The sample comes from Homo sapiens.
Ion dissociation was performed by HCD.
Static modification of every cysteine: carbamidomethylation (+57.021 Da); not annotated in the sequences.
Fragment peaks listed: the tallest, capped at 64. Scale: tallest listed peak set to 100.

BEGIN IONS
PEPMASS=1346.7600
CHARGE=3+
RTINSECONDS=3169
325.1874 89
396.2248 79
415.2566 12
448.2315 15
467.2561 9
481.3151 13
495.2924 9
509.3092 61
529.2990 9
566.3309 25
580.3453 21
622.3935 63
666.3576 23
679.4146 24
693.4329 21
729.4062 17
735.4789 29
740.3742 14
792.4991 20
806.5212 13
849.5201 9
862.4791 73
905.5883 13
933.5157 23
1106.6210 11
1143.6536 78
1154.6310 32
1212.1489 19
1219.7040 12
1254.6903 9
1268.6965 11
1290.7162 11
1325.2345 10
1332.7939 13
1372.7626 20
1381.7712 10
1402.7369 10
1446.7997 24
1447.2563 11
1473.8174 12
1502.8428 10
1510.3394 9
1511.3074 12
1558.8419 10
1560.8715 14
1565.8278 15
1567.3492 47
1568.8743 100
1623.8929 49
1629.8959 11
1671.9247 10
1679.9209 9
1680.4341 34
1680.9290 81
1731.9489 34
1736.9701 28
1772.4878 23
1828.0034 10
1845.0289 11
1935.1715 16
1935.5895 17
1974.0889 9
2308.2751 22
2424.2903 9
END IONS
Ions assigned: 415.26 [y4], 529.30 [y5 +N], 666.36 [y6 +H], 862.48 [y8 +PV], 933.52 [y9 +A], 467.26 [y9²⁺], 1143.65 [y11 +PL], 1372.76 [y13 +TQ], 1568.87 [y15 +PV], 1731.95 [y16 +Y], 1845.03 [y17 +I], 2308.28 [y21], 1154.63 [y21²⁺], 1212.15 [y22²⁺ +N(deam)], 1268.70 [y23²⁺ +L], 1325.23 [y24²⁺ +L], 1381.77 [y25²⁺ +L], 1510.34 [y27²⁺ +QE], 1567.35 [y28²⁺ +N], 1623.89 [y29²⁺ +L], 1680.43 [y30²⁺ +L], 1736.97 [y31²⁺ +L], 1772.49 [y32²⁺ +A], 495.29 [b5], 566.33 [b6 +A], 679.41 [b7 +L], 792.50 [b8 +L], 905.59 [b9 +L], 1254.69 [y12-NH3], 1828.00 [y17-NH3], 1558.84 [y28-NH3²⁺], 1671.92 [y30-NH3²⁺], 325.19 [PVQ internal], 396.22 [PVQA internal], 448.23 [PVHN internal], 509.31 [PVQAL internal], 622.39 [PVQALL internal], 740.37 [PTHQIY internal], 1680.93 [y30²⁺ iso1]
Top hit: AVPVQALLLNQELLLN(deam)PTHQIYPVTQPLAPVHNPISV (0.98)
Error: +5.6 ppm
Backbone bonds with an ion: 21 of 36
Protein: Beta-casein (CSN2, P05814)
Residues: 190-226
Species: Homo sapiens
Observed mass: 4037.258 Da
Residues the ladder does not order: A1-Q5, Q11-E12, P17-Q20, P23-V24, T25-Q26, P27-L28, P30-V31, P34-V37